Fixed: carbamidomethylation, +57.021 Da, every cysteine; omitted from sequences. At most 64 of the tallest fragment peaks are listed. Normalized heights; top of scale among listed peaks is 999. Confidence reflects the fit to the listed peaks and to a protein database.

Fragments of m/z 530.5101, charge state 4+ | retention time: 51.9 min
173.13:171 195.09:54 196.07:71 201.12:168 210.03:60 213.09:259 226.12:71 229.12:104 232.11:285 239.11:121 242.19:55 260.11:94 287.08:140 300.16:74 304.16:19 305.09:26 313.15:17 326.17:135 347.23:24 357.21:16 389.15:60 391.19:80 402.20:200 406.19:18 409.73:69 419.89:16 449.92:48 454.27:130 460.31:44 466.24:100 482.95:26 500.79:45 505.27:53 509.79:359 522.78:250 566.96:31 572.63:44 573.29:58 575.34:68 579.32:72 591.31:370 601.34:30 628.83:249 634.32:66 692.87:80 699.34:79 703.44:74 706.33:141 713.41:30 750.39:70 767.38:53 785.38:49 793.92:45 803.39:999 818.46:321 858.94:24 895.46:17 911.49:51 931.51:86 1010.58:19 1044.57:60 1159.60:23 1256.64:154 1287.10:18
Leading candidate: GSCVEAMKPDIKPDSLSER [99%]
PTMs: only the fixed ones
Error: +1.3 ppm
Matched intensity: 66%
Bond coverage: 12 of 18
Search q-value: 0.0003
Observed mass: 2118.011 Da
Order not shown by the fragments: G1-C3, A6-M7, I11-K12, S15-L16, E18-R19
Explained peaks: 803.39: y_7, 591.31: y_5, 232.11: internal CV-CO, 213.09: internal PD, 522.78: y_9++, 628.83: y_11++, 402.20: y_7++, 173.13: internal SL-CO, 201.12: internal SL, 1256.64: y_11, 706.33: y_6, 287.08: b_3-H2O, 326.17: internal PDI, 454.27: internal KPDI, 229.12: internal VE, 260.11: internal CV, 391.19: y_3, 692.87: y_12++, 300.16: internal VEA, 389.15: internal CVE, 1044.57: y_9, 573.29: y_5-H2O, 242.19: internal IK, 785.38: y_7-H2O, 793.92: y_14++, 572.63: y_15+++, 305.09: b_3, 1159.60: y_10, 304.16: y_2, 357.21: internal DIK

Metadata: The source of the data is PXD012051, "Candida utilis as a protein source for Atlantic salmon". Sample organism: Salmo salar. Plasma diluted to 40 µg protein, in-solution trypsin digestion, ZipTip C18 cleanup; nanoLC on 50 cm Acclaim PepMap C18 coupled to Q Exactive, DDA top-10 HCD, label-free MS1 quantification with MaxQuant. The sample: material: blood plasma. Proteolysis: trypsin. Measured on Q Exactive.